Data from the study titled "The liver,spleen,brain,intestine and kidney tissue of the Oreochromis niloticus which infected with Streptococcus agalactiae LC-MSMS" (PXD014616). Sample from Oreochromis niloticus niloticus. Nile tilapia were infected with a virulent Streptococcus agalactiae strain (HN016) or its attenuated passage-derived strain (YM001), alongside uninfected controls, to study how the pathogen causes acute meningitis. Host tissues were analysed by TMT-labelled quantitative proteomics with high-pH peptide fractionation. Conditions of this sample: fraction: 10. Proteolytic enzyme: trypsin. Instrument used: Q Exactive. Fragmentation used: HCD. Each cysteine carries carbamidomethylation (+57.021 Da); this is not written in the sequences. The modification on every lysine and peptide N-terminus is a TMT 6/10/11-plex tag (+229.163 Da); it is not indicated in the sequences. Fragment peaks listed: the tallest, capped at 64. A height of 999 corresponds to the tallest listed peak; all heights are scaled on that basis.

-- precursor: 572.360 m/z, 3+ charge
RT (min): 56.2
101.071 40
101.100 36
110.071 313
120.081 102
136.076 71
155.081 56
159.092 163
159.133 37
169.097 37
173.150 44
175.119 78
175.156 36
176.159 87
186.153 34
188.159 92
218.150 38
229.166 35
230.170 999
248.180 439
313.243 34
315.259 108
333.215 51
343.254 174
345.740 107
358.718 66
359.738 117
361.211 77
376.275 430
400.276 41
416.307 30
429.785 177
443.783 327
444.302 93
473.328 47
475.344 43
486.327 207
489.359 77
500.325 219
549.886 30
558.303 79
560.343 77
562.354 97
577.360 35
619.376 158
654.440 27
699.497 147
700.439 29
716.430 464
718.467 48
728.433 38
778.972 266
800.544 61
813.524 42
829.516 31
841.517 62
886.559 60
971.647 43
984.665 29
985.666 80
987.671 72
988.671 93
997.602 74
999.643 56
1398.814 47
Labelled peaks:
| m/z | ion |
|---|---|
| 159.092 | Imm-W |
| 230.170 | tag ion |
| 333.215 | a1 |
| 358.718 | y4++ |
| 359.738 | b2++ |
| 361.211 | b1 |
| 376.275 | y1 |
| 443.783 | b4++ |
| 500.325 | b5++ |
| 562.354 | y2 |
| 577.360 | b7++ |
| 619.376 | y3 |
| 716.430 | y4 |
| 718.467 | b2 |
| 829.516 | y5 |
| 886.559 | b4 |
| 971.647 | a5 |
| 997.602 | y7 |
| 999.643 | b5 |
Proposed peptides:
1) MKPALPGWK (confident)
Monoisotopic mass: 1714.0573 Da | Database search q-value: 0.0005 | Protein: phosphoenolpyruvate carboxykinase (GTP) (pck2, A0A669B557) | Location: 311-319 | Protein's organism: Oreochromis niloticus | Termini: one end was not made by the enzyme